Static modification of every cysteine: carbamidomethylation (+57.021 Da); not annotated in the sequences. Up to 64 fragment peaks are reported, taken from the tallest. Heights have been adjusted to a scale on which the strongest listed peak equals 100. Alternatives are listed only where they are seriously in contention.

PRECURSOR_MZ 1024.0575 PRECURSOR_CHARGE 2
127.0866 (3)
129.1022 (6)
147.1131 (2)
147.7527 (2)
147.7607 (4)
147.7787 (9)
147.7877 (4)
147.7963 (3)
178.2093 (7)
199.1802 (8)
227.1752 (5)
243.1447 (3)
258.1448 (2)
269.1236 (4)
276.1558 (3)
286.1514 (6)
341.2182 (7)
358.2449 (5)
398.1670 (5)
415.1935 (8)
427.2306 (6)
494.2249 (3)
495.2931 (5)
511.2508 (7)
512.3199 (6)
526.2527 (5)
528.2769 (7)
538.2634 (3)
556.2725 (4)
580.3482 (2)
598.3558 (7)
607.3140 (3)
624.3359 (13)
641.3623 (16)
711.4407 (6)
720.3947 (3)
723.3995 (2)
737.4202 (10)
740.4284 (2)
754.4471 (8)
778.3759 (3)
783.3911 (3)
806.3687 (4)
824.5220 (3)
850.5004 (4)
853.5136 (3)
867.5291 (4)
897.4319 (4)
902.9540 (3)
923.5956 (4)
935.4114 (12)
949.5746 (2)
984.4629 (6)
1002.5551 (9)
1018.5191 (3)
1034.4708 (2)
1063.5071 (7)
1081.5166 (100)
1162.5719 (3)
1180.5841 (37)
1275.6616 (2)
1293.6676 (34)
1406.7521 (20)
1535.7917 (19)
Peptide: (ac)-IIN(deam)KEIIVPSNKESYEK (confidence 90%)
Mods: acetylation on the N-terminus and deamidation on N3 | Molecular formula: C92H151N21O31 | Observed mass: 2046.100 Da
Marked peaks:
127.0866 (3) [none]
129.1022 (6) [y1-H2O]
147.1131 (2) [y1]
147.7527 (2) [none]
147.7607 (4) [none]
147.7787 (9) [none]
147.7877 (4) [none]
147.7963 (3) [none]
178.2093 (7) [none]
199.1802 (8) [int II-CO]
227.1752 (5) [int II]
243.1447 (3) [int NK]
258.1448 (2) [y2-H2O]
269.1236 (4) [none]
276.1558 (3) [y2]
286.1514 (6) [none]
341.2182 (7) [none]
358.2449 (5) [none]
398.1670 (5) [none]
415.1935 (8) [none]
427.2306 (6) [int PSNK]
494.2249 (3) [none]
495.2931 (5) [none]
511.2508 (7) [none]
512.3199 (6) [none]
526.2527 (5) [y4]
528.2769 (7) [none]
538.2634 (3) [none]
556.2725 (4) [int PSNKE]
580.3482 (2) [none]
598.3558 (7) [none]
607.3140 (3) [none]
624.3359 (13) [none]
641.3623 (16) [none]
711.4407 (6) [none]
720.3947 (3) [none]
723.3995 (2) [none]
737.4202 (10) [none]
740.4284 (2) [none]
754.4471 (8) [none]
778.3759 (3) [none]
783.3911 (3) [y6]
806.3687 (4) [none]
824.5220 (3) [none]
850.5004 (4) [b7-NH3]
853.5136 (3) [none]
867.5291 (4) [b7]
897.4319 (4) [y7]
902.9540 (3) [none]
923.5956 (4) [none]
935.4114 (12) [none]
949.5746 (2) [none]
984.4629 (6) [y8]
1002.5551 (9) [none]
1018.5191 (3) [none]
1034.4708 (2) [none]
1063.5071 (7) [y9-H2O]
1081.5166 (100) [y9]
1162.5719 (3) [y10-H2O]
1180.5841 (37) [y10]
1275.6616 (2) [y11-H2O]
1293.6676 (34) [y11]
1406.7521 (20) [y12]
1535.7917 (19) [y13]

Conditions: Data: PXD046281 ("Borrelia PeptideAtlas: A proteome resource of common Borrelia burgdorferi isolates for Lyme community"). Origin (species): Borreliella burgdorferi. The sample: run type: fraction series; strain: B31-5A4; extract: total proteome, high pH reversed-phase fractionation; fraction: fraction 1.